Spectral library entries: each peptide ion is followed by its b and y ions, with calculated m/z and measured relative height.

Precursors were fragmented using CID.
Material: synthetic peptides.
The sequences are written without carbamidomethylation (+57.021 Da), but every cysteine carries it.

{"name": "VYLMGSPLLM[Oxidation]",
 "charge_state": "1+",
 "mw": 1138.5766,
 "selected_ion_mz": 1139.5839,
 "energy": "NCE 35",
 "peak_list": {"489.274": [999, "y_4"],"507.264": [10, "b_4"],"576.306": [100, "y_5"],"633.328": [190, "y_6"],"651.317": [40, "b_6"],"748.370": [20, "b_7"],"764.368": [200, "y_7"],"861.454": [200, "b_8"],"877.452": [300, "y_8"],"974.538": [649, "b_9"],"1040.516": [10, "y_9"]}}

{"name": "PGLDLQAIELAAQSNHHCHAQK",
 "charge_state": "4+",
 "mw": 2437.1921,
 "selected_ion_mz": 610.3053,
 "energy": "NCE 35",
 "peak_list": {"215.104": [10, "y_5 3+"],"242.137": [20, "y_4 2+"],"268.166": [20, "b_3"],"346.208": [40, "y_3"],"383.193": [130, "b_4"],"390.682": [30, "y_6 2+"],"439.867": [40, "y_11 3+"],"459.212": [20, "y_7 2+"],"463.546": [80, "y_12 3+"],"483.267": [50, "y_4"],"496.277": [90, "b_5"],"501.241": [110, "y_13 3+"],"516.233": [50, "y_8 2+"],"544.255": [70, "y_14 3+"],"559.749": [130, "y_9 2+"],"581.950": [190, "y_15 3+"],"599.308": [60, "b_17 3+"],"623.778": [40, "y_10 2+"],"624.335": [210, "b_6"],"643.298": [30, "y_5"],"659.297": [669, "y_11 2+"],"686.010": [150, "y_18 3+"],"694.815": [519, "y_12 2+"],"695.372": [899, "b_7"],"698.338": [30, "b_19 3+"],"722.017": [30, "b_20 3+"],"724.352": [60, "y_19 3+"],"751.357": [669, "y_13 2+"],"762.047": [90, "y_20 3+"],"764.703": [160, "b_21 3+"],"780.357": [50, "y_6"],"781.054": [110, "y_21 3+"],"808.456": [160, "b_8"],"815.879": [999, "y_14 2+"],"829.928": [30, "b_16 2+"],"872.421": [180, "y_15 2+"],"898.458": [20, "b_17 2+"],"907.939": [200, "y_16 2+"],"937.499": [340, "b_9"],"971.969": [20, "y_17 2+"],"1047.003": [170, "b_19 2+"],"1050.583": [50, "b_10"]}}

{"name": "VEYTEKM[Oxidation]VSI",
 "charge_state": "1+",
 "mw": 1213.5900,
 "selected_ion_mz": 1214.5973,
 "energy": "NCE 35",
 "peak_list": {"392.182": [20, "b_3"],"465.238": [20, "y_4"],"493.229": [30, "b_4"],"593.333": [110, "y_5"],"622.272": [190, "b_5"],"722.375": [60, "y_6"],"750.367": [190, "b_6"],"823.423": [80, "y_7"],"897.402": [370, "b_7"],"986.486": [230, "y_8"],"996.471": [999, "b_8"],"1083.503": [410, "b_9"],"1115.529": [20, "y_9"]}}

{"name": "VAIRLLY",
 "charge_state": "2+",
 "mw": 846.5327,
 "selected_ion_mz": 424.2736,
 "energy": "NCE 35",
 "peak_list": {"171.113": [190, "b_2"],"182.081": [470, "y_1"],"277.195": [10, "b_5 2+"],"284.197": [30, "b_3"],"295.165": [70, "y_2"],"333.737": [220, "b_6 2+"],"339.221": [50, "y_5 2+"],"374.739": [20, "y_6 2+"],"408.249": [40, "y_3"],"440.298": [40, "b_4"],"553.382": [130, "b_5"],"564.350": [120, "y_4"],"666.466": [999, "b_6"],"677.434": [619, "y_5"],"748.472": [90, "y_6"]}}

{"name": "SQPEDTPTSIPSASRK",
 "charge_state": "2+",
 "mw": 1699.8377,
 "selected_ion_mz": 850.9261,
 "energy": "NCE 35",
 "peak_list": {"390.246": [10, "y_3"],"461.283": [10, "y_4"],"548.315": [20, "y_5"],"557.220": [30, "b_5"],"572.820": [50, "y_11 2+"],"630.333": [20, "y_12 2+"],"645.368": [440, "y_6"],"658.268": [30, "b_6"],"694.854": [20, "y_13 2+"],"743.381": [999, "y_14 2+"],"755.321": [20, "b_7"],"758.452": [40, "y_7"],"777.873": [60, "b_15 2+"],"807.410": [40, "y_15 2+"],"946.532": [20, "y_9"],"1043.584": [260, "y_10"],"1056.484": [50, "b_10"],"1144.632": [230, "y_11"],"1259.659": [50, "y_12"],"1485.754": [110, "y_14"]}}

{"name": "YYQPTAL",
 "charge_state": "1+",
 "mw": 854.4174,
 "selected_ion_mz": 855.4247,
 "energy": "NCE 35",
 "peak_list": {"327.134": [20, "b_2"],"401.239": [899, "y_4"],"455.193": [110, "b_3"],"529.298": [180, "y_5"],"653.293": [60, "b_5"],"724.330": [999, "b_6"]}}

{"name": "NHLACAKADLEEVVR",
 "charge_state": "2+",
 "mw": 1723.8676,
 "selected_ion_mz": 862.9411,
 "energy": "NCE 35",
 "peak_list": {"252.109": [121, "b_2"],"274.187": [30, "y_2"],"365.193": [303, "b_3"],"373.256": [61, "y_3"],"436.230": [272, "b_4"],"502.298": [303, "y_4"],"529.796": [61, "y_9 2+"],"596.261": [182, "b_5"],"631.341": [121, "y_5"],"645.330": [30, "y_11 2+"],"667.298": [333, "b_6"],"676.817": [61, "b_12 2+"],"680.848": [91, "y_12 2+"],"726.351": [61, "b_13 2+"],"737.390": [545, "y_13 2+"],"744.425": [818, "y_6"],"775.885": [30, "b_14 2+"],"795.393": [242, "b_7"],"805.920": [636, "y_14 2+"],"930.489": [908, "y_8"],"981.457": [363, "b_9"],"1058.584": [515, "y_9"],"1094.541": [91, "b_10"],"1129.621": [484, "y_10"],"1223.584": [212, "b_11"],"1289.652": [666, "y_11"],"1352.626": [121, "b_12"],"1360.689": [999, "y_12"],"1451.695": [61, "b_13"],"1473.773": [424, "y_13"],"1550.763": [121, "b_14"]}}

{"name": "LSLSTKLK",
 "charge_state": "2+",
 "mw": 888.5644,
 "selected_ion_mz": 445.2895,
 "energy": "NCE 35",
 "peak_list": {"147.113": [30, "y_1"],"201.123": [280, "b_2"],"260.197": [30, "y_2"],"345.231": [390, "y_6 2+"],"388.292": [450, "y_3"],"401.239": [30, "b_4"],"489.340": [180, "y_4"],"502.287": [10, "b_5"],"576.372": [679, "y_5"],"630.382": [30, "b_6"],"689.456": [999, "y_6"],"743.466": [170, "b_7"],"776.488": [320, "y_7"]}}

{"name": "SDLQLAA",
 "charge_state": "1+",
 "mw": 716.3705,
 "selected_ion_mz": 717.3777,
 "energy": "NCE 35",
 "peak_list": {"316.150": [20, "b_3"],"402.235": [20, "y_4"],"444.209": [70, "b_4"],"515.319": [20, "y_5"],"557.293": [480, "b_5"],"628.330": [999, "b_6"]}}

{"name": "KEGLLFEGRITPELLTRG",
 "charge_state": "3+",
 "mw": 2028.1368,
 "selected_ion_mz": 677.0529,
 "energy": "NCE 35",
 "peak_list": {"258.145": [20, "b_2"],"393.229": [30, "y_7 2+"],"428.250": [20, "b_4"],"541.334": [20, "b_5"],"559.356": [70, "y_5"],"606.857": [210, "y_11 2+"],"622.854": [70, "b_11 2+"],"671.378": [50, "y_12 2+"],"688.399": [20, "y_6"],"735.901": [40, "b_13 2+"],"744.912": [310, "y_13 2+"],"785.452": [120, "y_7"],"792.443": [20, "b_14 2+"],"801.454": [380, "y_14 2+"],"817.445": [60, "b_7"],"848.985": [20, "b_15 2+"],"857.996": [80, "y_15 2+"],"886.499": [859, "y_8"],"951.028": [999, "y_17 2+"],"999.583": [20, "y_9"]}}

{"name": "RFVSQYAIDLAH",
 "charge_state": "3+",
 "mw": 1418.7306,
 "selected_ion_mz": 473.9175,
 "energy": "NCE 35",
 "peak_list": {"156.077": [77, "y_1"],"227.114": [77, "y_2"],"228.116": [26, "y_4 2+"],"245.642": [51, "b_4 2+"],"284.658": [230, "y_5 2+"],"304.177": [13, "b_2"],"309.672": [64, "b_5 2+"],"320.177": [128, "y_6 2+"],"340.198": [102, "y_3"],"391.203": [243, "b_6 2+"],"401.708": [205, "y_7 2+"],"403.245": [51, "b_3"],"426.722": [653, "b_7 2+"],"455.225": [999, "y_4"],"465.738": [51, "y_8 2+"],"483.264": [64, "b_8 2+"],"490.277": [13, "b_4"],"509.254": [13, "y_9 2+"],"540.777": [102, "b_9 2+"],"568.309": [845, "y_5"],"597.319": [102, "b_10 2+"],"618.336": [141, "b_5"],"632.838": [77, "b_11 2+"],"639.346": [333, "y_6"],"781.399": [154, "b_6"],"802.409": [38, "y_7"],"852.436": [218, "b_7"]}}

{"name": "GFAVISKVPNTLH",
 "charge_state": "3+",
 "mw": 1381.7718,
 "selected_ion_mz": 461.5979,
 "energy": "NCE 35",
 "peak_list": {"156.077": [10, "y_1"],"205.097": [140, "b_2"],"276.134": [180, "b_3"],"291.156": [450, "y_5 2+"],"340.690": [20, "y_6 2+"],"352.211": [180, "b_7 2+"],"370.208": [20, "y_3"],"375.203": [290, "b_4"],"401.745": [430, "b_8 2+"],"404.737": [170, "y_7 2+"],"448.253": [370, "y_8 2+"],"450.271": [30, "b_9 2+"],"484.251": [20, "y_4"],"488.287": [100, "b_5"],"504.795": [999, "y_9 2+"],"554.330": [420, "y_10 2+"],"575.319": [50, "b_6"],"581.304": [589, "y_5"],"589.848": [629, "y_11 2+"],"680.373": [20, "y_6"],"703.414": [150, "b_7"],"802.482": [130, "b_8"]}}

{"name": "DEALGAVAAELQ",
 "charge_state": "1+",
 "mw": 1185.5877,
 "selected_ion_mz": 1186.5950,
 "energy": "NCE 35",
 "peak_list": {"531.277": [30, "y_5"],"557.257": [40, "b_6"],"630.346": [40, "y_6"],"656.325": [140, "b_7"],"727.362": [130, "b_8"],"758.404": [40, "y_8"],"798.399": [240, "b_9"],"871.488": [30, "y_9"],"927.442": [709, "b_10"],"942.525": [40, "y_10"],"1040.526": [999, "b_11"],"1071.568": [20, "y_11"]}}

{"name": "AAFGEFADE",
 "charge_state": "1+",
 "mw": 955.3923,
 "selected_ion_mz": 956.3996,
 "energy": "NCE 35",
 "peak_list": {"334.124": [80, "y_3"],"476.214": [160, "b_5"],"481.193": [170, "y_4"],"610.235": [50, "y_5"],"623.282": [460, "b_6"],"667.257": [280, "y_6"],"694.320": [699, "b_7"],"809.346": [999, "b_8"],"814.325": [599, "y_7"],"885.362": [20, "y_8"]}}